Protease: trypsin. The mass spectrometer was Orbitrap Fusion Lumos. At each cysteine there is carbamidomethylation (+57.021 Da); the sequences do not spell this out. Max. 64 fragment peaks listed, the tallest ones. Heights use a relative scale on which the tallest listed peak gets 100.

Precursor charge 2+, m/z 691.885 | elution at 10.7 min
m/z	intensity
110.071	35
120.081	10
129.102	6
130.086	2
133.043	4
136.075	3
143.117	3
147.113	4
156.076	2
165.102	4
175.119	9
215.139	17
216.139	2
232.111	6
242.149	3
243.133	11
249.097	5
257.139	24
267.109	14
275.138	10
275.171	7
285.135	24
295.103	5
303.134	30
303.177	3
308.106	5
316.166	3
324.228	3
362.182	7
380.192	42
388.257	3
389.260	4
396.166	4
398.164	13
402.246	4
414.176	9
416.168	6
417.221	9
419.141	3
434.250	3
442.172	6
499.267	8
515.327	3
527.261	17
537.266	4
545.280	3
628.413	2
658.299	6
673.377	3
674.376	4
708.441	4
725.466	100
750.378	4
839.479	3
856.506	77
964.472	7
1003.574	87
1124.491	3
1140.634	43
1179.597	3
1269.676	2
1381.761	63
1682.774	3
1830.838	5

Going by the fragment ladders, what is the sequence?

The neutral mass is 1381.755 Da for the 2+ precursor at m/z 691.885.

The y ions, taken from the C-terminus, build up from water plus a proton (19.018):
y1 175.119: +156.101 = R
y2 303.177: +128.058 = Q
y3 402.246: +99.069 = V
y4 515.327: +113.081 = L/I
y5 628.413: +113.086 = L/I
y6 725.466: +97.053 = P
y7 856.506: +131.040 = M
y8 1003.574: +147.068 = F
y9 1140.634: +137.060 = H
y10 1269.676: +129.042 = E
Delta mass, final y ion to intact peptide (MH+): 113.09 = L/I

b series, read from the N-terminus, starting from a proton (1.007):
b2 243.133: +242.126 = possibly E + L/I, or K + N (order not shown)
b3 380.192: +137.059 = H
b4 527.261: +147.069 = F
b5 658.299: +131.038 = M

It matches IEHFMPLLVQR, which is 1381.754 Da by calculation. The steps do not tell L from I, so the letters chosen there are not shown by the ladders.

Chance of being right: 99%
Explained peaks:
ion	m/z
immonium H	110.071
immonium F	120.081
y1	175.119
a2	215.139
b2	243.133
int(EH-H2O)	249.097
int(HF-CO)	257.139
int(EH)	267.109
int(HF)	285.135
y2	303.177
int(PLL)	324.228
b3-H2O	362.182
b3	380.192
int(EHF-H2O)	396.166
y3	402.246
int(EHF)	414.176
a4	499.267
y4	515.327
b4	527.261
y5	628.413
b5	658.299
y6-NH3	708.441
y6	725.466
y7-NH3	839.479
y7	856.506
y8	1003.574
y9	1140.634
y10	1269.676